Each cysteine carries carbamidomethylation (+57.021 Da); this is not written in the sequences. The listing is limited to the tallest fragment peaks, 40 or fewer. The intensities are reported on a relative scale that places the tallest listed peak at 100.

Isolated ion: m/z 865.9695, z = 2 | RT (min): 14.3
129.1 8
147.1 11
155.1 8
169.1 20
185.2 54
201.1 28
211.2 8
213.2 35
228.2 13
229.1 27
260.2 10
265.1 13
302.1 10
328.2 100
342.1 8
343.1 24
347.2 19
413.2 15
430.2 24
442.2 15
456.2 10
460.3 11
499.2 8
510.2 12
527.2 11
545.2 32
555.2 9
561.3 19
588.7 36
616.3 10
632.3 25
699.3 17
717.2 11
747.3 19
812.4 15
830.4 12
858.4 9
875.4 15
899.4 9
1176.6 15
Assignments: 147.1 y1 +K, 260.2 y2 +L, 347.2 y3 +S, 460.3 y4 +L, 561.3 y5 +T, 632.3 y6 +A, 747.3 y7 +D, 875.4 y8 +Q, 1176.6 y11 +PGF, 588.7 y11^2+, 213.2 b2 +VL, 328.2 b3 +D, 555.2 b5 +LN, 129.1 y1-H2O, 442.2 y4-H2O, 858.4 y8-NH3, 185.2 a2, 413.2 a4, 527.2 a5
Rank 1: VLDLNPGFQDATLSLK
Chance of being right: 0.99
Formula: C78H127N19O25; Error: -0.3 ppm; Bond coverage: 11 of 15; Order not fixed by the main ion series: V1-L2, L4-N5, P6-F8

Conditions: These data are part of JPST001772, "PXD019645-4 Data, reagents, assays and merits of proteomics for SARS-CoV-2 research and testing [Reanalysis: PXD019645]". The proteins had been digested by trypsin. Source instrument: Orbitrap Fusion Lumos. Fragments were measured at unit resolution, so match them within 0.5 m/z.